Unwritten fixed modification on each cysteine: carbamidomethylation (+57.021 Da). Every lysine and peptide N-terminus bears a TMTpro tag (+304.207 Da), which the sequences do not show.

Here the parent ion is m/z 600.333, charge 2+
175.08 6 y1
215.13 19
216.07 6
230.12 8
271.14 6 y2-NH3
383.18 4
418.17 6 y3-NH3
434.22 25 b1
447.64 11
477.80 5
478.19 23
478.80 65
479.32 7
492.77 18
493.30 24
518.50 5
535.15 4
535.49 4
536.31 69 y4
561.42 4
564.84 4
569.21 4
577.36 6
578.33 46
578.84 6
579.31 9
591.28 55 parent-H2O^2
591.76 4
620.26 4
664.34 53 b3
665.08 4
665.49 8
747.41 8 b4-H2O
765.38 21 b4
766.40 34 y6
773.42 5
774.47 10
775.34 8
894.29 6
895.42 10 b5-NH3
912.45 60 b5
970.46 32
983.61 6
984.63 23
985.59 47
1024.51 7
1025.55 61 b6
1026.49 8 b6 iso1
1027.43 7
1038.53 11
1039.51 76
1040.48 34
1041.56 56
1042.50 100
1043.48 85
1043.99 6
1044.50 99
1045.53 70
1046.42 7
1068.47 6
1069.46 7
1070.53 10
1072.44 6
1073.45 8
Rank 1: ETETFLR
Probability: 0.99
Modifications: only the fixed ones | Calculated mass: 1198.6518 Da | Backbone bonds with an ion: 5 of 6 | Taxon: Streptomyces formicae | Measured neutral mass: 1198.651 Da

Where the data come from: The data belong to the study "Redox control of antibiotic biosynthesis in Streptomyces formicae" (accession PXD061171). The sample analysed here came from Streptomyces formicae. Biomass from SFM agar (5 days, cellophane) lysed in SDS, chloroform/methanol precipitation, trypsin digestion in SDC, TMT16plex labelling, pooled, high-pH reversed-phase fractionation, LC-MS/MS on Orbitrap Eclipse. Conditions of this sample: material: whole-cell biomass; medium: SFM agar; time: 5 days growth. Proteolysis was carried out with trypsin. Spectra were acquired by CID fragmentation; the instrument was Orbitrap Eclipse. Fragment m/z values are accurate only to about 0.5.